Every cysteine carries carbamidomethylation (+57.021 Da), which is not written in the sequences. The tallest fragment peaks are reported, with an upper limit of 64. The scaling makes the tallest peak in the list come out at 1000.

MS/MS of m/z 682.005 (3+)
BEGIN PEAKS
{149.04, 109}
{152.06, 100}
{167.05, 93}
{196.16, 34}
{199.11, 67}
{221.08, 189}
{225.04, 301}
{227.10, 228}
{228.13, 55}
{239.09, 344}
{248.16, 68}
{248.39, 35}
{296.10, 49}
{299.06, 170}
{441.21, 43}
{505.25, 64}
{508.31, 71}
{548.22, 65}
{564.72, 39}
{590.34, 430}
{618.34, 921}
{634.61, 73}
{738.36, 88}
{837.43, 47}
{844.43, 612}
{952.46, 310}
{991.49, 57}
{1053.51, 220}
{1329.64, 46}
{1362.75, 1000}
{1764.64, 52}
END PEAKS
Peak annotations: 248.16 [y(2) +TK], 508.31 [y(4) +FL], 738.36 [y(6) +DD], 837.43 [y(7) +V], 952.46 [y(8) +D], 1053.51 [y(9) +T], 1329.64 [y(11) +EF], 505.25 [b(4)], 618.34 [b(5) +I], 844.43 [b(7) +PE], 991.49 [b(8) +F], 590.34 [a(5)], 199.11 [int. PE-CO], 227.10 [int. PE]
Sequence: RQYGIPEFTDVDDFLTK
Conf.: 99%
Runners-up: -
Molecular formula: C93H138N22O30 | Explained intensity: 54% | Cleavages seen: 10 of 16 | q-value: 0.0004 | Protein match: Nucleolar GTP-binding protein 2 (ngp-1, Q9XXN4) | Observed mass: 2042.993 Da | Residues whose order the peaks leave open: R1-G4, F14-L15, T16-K17

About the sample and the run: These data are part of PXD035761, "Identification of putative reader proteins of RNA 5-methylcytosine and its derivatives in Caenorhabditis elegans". The sample material stems from Caenorhabditis elegans. Digested with trypsin. Note that the instrument was Q Exactive. Fragment m/z values are singly charged equivalents where a charge could be assigned, and as recorded otherwise.